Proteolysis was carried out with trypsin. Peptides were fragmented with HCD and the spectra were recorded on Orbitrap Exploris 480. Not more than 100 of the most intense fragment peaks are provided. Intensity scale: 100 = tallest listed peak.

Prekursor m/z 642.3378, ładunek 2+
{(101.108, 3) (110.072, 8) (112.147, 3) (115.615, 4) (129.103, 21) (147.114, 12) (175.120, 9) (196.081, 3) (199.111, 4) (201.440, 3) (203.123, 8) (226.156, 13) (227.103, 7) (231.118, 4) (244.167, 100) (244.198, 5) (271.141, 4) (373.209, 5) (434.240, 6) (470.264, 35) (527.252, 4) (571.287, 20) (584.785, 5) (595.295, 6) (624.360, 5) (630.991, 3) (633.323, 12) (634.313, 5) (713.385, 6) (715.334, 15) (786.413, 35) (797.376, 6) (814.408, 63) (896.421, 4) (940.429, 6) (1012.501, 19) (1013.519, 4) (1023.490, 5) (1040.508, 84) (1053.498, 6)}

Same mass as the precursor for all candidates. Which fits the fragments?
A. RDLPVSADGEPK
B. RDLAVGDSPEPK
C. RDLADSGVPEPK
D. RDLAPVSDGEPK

Option C, RDLADSGVPEPK. Matches among the b and y ions: 4 for A, 6 for B, 9 for C and 4 for D.

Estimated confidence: 99%
Ion assignments: 101.108 is imm K, 129.103 is y1-18, 147.114 is y1, 226.156 is y2-18, 227.103 is int PE, 244.167 is y2, 373.209 is y3, 470.264 is y4, 571.287 is b5, 633.323 is parent-18^2, 713.385 is y7, 715.334 is b7, 786.413 is a8, 797.376 is b8-17, 814.408 is b8, 1023.490 is b10-17, 1040.508 is b10